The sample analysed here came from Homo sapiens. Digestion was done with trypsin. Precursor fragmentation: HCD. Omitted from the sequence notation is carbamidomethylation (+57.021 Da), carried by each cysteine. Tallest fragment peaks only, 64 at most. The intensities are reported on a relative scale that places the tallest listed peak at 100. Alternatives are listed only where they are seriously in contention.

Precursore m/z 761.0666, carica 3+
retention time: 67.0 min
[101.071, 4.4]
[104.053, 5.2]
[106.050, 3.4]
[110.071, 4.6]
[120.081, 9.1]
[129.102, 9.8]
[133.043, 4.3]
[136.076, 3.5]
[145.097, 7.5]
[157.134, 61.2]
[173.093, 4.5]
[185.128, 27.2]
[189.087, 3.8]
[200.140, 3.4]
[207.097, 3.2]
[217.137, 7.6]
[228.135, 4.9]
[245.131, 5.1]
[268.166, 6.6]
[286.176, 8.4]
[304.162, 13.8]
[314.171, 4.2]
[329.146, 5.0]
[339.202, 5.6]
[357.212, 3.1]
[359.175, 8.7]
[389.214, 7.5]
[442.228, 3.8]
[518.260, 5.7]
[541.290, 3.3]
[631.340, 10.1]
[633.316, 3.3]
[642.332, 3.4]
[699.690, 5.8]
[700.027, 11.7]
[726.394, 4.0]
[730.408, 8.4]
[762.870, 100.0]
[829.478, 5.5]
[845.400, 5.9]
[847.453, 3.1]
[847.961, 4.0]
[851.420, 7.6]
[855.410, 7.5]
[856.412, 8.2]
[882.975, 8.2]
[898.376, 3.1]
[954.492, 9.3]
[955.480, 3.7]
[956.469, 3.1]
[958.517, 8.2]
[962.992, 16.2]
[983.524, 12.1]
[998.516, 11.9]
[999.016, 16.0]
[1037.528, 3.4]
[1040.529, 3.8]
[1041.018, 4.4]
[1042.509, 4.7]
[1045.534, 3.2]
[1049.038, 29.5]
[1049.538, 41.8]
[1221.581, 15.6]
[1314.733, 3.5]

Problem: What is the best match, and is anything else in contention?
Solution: AITACAELHDLKEVVLENQK (high)

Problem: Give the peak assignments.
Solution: 157.134 is a2 | 1049.538 is y18++ 13C | 1049.038 is y18++ | 185.128 is b2 | 962.992 is y16++ | 999.016 is y17++ 13C | 998.516 is y17++ | 700.027 is y18+++ 13C | 631.340 is y5 | 129.102 is y1-H2O | 954.492 is y16-NH3++ | 286.176 is b3 | 730.408 is y6 | 958.517 is y8 | 882.975 is y15++ | 389.214 is y3 | 268.166 is b3-H2O | 699.690 is y18+++ | 518.260 is y4 | 339.202 is b4-H2O | 829.478 is y7 | 110.071 is H immonium | 101.071 is Q immonium | 133.043 is C(cam) immonium | 314.171 is int(AEL) | 847.961 is y14++ 13C | 726.394 is y12++ | 1040.529 is y18-NH3++ | 1314.733 is y11 | 847.453 is y14++ | 357.212 is b4